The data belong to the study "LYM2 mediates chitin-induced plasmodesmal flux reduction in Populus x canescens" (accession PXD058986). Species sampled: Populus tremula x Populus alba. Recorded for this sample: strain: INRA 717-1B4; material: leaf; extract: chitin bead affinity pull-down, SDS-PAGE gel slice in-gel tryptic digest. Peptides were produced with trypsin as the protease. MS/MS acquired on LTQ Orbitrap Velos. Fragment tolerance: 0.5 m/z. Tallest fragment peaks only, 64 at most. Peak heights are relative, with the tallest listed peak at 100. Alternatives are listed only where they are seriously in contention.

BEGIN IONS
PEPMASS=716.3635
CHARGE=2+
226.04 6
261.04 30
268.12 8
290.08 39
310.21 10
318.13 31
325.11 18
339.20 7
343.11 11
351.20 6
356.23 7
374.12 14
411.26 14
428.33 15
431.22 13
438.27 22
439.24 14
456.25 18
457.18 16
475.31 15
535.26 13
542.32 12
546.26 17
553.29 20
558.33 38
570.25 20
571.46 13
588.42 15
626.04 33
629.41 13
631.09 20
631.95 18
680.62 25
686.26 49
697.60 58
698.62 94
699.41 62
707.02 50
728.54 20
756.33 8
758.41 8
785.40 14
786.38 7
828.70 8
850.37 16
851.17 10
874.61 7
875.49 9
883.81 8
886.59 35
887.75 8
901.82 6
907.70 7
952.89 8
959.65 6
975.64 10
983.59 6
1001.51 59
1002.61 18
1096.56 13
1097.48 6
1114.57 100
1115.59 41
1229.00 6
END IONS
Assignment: [+57.0215]-FLLDTVQTM[+15.9949]YK (0.65)
Observed mass: 1430.712 Da
Identified fragments: y_9 (1114.57), y_8 (1001.51), precursor-H2O(2+) (707.02), y_5 (686.26), y_9 M+1 (1115.59), a_2 (290.08), y_4 (558.33), y_7 (886.59), b_2 (318.13), b_6-H2O (728.54), y_8 M+1 (1002.61), b_4 (546.26), y_6 (785.40), b_3 (431.22), b_5-H2O (629.41), y_9-H2O (1096.56), b_8 (975.64), y_2 (310.21), y_7 M+1 (887.75), y_6 M+1 (786.38), b_7 (874.61), y_8-H2O (983.59)